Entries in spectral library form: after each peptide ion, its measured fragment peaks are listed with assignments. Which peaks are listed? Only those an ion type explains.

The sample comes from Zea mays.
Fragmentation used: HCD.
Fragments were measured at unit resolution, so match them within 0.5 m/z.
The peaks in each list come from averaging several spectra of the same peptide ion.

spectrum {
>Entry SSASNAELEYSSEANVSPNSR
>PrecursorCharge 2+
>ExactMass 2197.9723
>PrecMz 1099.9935
ProductMz;Abund;annotation
136.0;86;imm(Y)
228.1;131;b3-H2O
455.3;112;y4-H2O
473.4;588;y4
474.4;92;y4 isotope
500.3;90;b6-H2O
501.4;115;b6-NH3
518.3;86;b6
543.4;187;y5-NH3
560.4;1000;y5
561.3;158;y5 isotope
659.5;168;y6
743.4;96;b8-NH3
773.5;286;y7
844.5;216;y8
845.7;91;y8 isotope
889.5;103;b9
973.7;194;y9
1060.6;348;y10
1147.6;636;y11
1148.5;159;y11 isotope
1310.7;639;y12
1311.7;282;y12 isotope
1439.7;567;y13
1440.8;206;y13 isotope
1552.8;384;y14
1553.8;151;y14 isotope
1681.8;119;y15
1682.9;108;y15 isotope
1753.0;93;y16
}
P(correct): 99%

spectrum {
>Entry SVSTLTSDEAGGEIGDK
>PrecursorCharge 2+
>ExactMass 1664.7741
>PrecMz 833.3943
ProductMz;Abund;annotation
159.1;514;a2
187.1;463;b2
470.4;100;b5-H2O
675.4;368;y7
731.5;74;y15-H2O²⁺
746.4;319;y8
747.4;141;y8 isotope
857.5;67;y9-H2O
875.5;241;y9
876.5;69;y9 isotope
990.5;275;y10
1077.5;643;y11
1078.5;236;y11 isotope
1160.6;85;y12-H2O
1178.6;1000;y12
1179.6;392;y12 isotope
1291.7;220;y13
1292.7;100;y13 isotope
1392.8;54;y14
1393.8;40;y14 isotope
1479.8;122;y15
}
P(correct): 99%